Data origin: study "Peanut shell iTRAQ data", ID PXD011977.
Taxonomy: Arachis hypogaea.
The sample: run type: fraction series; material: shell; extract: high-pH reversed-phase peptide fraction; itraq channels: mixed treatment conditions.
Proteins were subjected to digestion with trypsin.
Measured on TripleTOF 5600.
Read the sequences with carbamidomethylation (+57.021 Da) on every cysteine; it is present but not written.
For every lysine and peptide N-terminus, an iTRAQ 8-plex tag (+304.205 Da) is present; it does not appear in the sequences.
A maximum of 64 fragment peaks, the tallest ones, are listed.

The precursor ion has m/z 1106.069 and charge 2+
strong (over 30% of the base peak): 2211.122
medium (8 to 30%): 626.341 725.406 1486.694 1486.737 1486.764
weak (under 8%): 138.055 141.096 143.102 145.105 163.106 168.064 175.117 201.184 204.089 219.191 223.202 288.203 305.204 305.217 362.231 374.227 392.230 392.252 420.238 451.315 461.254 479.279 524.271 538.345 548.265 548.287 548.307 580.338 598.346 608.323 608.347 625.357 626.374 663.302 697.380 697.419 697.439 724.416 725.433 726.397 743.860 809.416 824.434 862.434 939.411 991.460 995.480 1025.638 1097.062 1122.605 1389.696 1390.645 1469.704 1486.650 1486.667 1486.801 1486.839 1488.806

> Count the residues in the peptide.
It has 17 residues.

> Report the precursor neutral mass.
The m/z less the proton mass (1.00728), all multiplied by 2, is 2210.123 Da.

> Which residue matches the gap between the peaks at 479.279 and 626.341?
Gap: 147.062 | Match: phenylalanine (F) | Residue mass: 147.068

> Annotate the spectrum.
y1	175.117
y2	288.203
b1	392.252
b2	479.279
y4	548.287
a3	598.346
b3-H2O	608.323
b3	626.341
y5	663.302
a4	697.419
b4	725.406
y13 2+	743.860
y8	991.460
precursor-H2O 2+	1097.062
y13-NH3	1469.704
y13	1486.737
precursor	2211.122

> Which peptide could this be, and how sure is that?
SSFVPPTSIEQADEMIR
Probability correct: 99%

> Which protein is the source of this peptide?
Cell division cycle 5-like protein (Ahy_A02g007677, A0A445EDG4), residues 562 to 578 (not unique: other genes encoding it, 2).

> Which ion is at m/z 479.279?
The signal at m/z 479.279 is annotated b2: the first 2 residues (SS), charge 1+.

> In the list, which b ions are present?
b1, b2, b3 and b4.